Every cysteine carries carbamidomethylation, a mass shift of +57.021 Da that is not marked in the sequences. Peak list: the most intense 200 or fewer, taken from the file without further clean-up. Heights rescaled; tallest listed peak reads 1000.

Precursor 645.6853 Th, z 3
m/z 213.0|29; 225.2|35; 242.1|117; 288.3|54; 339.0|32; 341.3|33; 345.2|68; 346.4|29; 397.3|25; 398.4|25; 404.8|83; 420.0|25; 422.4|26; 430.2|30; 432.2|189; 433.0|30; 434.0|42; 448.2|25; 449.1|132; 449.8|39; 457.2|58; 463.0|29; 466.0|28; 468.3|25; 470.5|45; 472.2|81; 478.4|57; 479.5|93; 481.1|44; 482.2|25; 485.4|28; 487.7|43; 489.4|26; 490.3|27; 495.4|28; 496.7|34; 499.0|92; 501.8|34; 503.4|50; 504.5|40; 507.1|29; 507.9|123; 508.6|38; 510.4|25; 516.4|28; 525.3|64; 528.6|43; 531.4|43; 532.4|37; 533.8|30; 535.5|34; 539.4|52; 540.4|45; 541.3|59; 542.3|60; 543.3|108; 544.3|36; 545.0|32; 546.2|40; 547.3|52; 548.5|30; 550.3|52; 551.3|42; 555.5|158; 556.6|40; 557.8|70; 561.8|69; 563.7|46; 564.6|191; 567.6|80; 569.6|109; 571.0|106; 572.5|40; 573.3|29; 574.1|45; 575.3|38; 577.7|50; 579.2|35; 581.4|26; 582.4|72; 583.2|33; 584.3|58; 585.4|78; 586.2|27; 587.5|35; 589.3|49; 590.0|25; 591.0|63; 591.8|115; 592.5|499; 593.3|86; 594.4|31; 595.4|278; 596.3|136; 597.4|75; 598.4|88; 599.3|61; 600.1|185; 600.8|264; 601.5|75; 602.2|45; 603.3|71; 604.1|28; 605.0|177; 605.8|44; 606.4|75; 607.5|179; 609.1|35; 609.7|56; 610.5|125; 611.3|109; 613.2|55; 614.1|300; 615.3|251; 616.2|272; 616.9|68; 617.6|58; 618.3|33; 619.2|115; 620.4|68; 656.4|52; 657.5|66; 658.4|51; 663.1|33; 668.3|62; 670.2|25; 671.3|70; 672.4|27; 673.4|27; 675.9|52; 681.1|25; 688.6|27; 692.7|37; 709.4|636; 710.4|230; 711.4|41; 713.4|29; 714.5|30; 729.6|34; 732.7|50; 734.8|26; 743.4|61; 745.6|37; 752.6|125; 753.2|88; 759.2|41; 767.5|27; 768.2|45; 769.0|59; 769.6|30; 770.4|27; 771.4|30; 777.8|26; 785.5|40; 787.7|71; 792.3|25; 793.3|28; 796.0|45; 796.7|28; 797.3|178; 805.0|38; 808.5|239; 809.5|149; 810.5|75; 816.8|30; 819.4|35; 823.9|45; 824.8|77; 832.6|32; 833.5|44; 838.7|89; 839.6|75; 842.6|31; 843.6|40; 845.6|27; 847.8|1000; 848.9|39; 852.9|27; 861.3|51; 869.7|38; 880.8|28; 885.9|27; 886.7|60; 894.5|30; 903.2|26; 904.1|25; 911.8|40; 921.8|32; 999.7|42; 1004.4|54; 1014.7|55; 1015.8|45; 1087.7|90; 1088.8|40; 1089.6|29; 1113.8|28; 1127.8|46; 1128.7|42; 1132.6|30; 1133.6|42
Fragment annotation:
m/z 345.2: y3
m/z 432.2: y4
m/z 595.4: y5
m/z 709.4: y6
m/z 808.5: y7
m/z 404.8: y7 2+
m/z 847.8: y15 2+
m/z 242.1: b2
m/z 585.4: b5
m/z 507.9: b9 2+
m/z 1127.8: b10
m/z 564.6: b10 2+
m/z 614.1: b11 2+
m/z 752.6: b13 2+
m/z 499.0: b9-H2O 2+
m/z 555.5: b10-H2O 2+
m/z 605.0: b11-H2O 2+
m/z 472.2: b4 or b8 2+
m/z 586.2: b5 isotope
m/z 596.3: y5 isotope
m/z 710.4: y6 isotope
m/z 809.5: y7 isotope
m/z 1128.7: b10 isotope
Best match: LQTELKTEALVNYSPTK
Est. probability: 0.99
Other possibilities: -
Modifications: none
Calculated monoisotopic mass: 1934.0361 Da
Explained intensity: 32%
Protein: Apolipoprotein B (APOB, A0A8V0XV56)
Organism: Gallus gallus
Order not fixed by the main ion series: L1-Q2, T3-L5, K6-A9, P15-K17

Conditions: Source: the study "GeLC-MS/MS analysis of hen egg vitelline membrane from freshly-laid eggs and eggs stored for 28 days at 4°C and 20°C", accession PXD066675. The origin of the sample is Gallus gallus. Recorded for this sample: strain: Lohmann Tradition laying hens; material: egg vitelline membrane; time: 0 days (freshly laid); treatment: none (freshly laid). Proteins were digested with trypsin. Source instrument: LTQ Orbitrap Velos. Fragment masses are of low resolution, good to about 0.5 m/z.